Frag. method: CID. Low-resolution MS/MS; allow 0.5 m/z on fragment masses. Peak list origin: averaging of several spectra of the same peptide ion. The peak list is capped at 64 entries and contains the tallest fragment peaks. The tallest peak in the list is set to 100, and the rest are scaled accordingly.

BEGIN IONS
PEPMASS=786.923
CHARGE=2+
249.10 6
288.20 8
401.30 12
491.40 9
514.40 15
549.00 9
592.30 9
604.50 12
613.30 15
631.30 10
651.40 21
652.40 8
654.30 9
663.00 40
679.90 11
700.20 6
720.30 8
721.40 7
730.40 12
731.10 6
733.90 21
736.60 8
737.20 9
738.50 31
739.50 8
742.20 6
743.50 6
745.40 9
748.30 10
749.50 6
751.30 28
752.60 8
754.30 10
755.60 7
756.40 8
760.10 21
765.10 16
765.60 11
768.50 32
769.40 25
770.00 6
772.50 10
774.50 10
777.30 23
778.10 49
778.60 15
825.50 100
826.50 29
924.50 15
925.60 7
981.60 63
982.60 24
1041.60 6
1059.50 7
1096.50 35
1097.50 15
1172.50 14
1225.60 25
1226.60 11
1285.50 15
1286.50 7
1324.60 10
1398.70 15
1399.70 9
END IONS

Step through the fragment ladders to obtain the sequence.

For the precursor at m/z 786.923 in charge state 2+, the neutral mass is 1571.831 Da.

y series from the C-terminal end, starting value H2O + H+ (19.018):
y2 288.20: +269.18 = tentatively L/I + R, order unknown
y3 401.30: +113.10 = L/I
y4 514.40: +113.10 = L/I
y5 651.40: +137.00 = H
y6 738.50: +87.10 = S
y7 825.50: +87.00 = S
y8 924.50: +99.00 = V
y9 981.60: +57.10 = G
y10 1096.50: +114.90 = D
y11 1225.60: +129.10 = E
y12 1324.60: +99.00 = V
Spacing between the final y ion and MH+: 248.24 = tentatively F + T, or M(+15.99) + T, order unknown

From the N-terminus, the b series, with one proton (1.007) as its origin:
b2 249.10: +248.09 = tentatively F + T, or M(+15.99) + T, order unknown
b ion 592.30: +343.20 = a gap, left open
b ion 748.30: +156.00 = tentatively R, or G + V, order unknown
b ion 1059.50: +311.20 = a gap, left open
b ion 1172.50: +113.00 = L/I
b ion 1285.50: +113.00 = L/I
b ion 1398.70: +113.20 = L/I
Delta mass, final b ion to full peptide (MH+ minus water): 156.13 = R

Sequence with mass gaps: {248.09}VEDGVSSHLLLR. L stands for leucine or isoleucine, which have the same mass.

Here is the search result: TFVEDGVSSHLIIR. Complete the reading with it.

248.09 = TF (calculated 248.116)
Total: 1571.831 Da calculated, 1571.831 Da from the precursor.

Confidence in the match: high, 99%
Identified fragments:
  288.20 y2
  401.30 y3
  514.40 y4
  651.40 y5
  738.50 y6
  825.50 y7
  924.50 y8
  981.60 y9
  491.40 y9^2+
  1096.50 y10
  549.00 y10^2+
  1225.60 y11
  613.30 y11^2+
  1324.60 y12
  663.00 y12^2+
  736.60 y13^2+
  249.10 b2
  592.30 b5
  748.30 b7
  1059.50 b10
  1172.50 b11
  1285.50 b12
  1398.70 b13
  631.30 b6-H2O
  730.40 b7-H2O
  1041.60 b10-H2O
  778.10 p-H2O^2+
  652.40 y5 M+1
  739.50 y6 M+1
  826.50 y7 M+1
  925.60 y8 M+1
  982.60 y9 M+1
  1097.50 y10 M+1
  1226.60 y11 M+1
  1286.50 b12 M+1
  1399.70 b13 M+1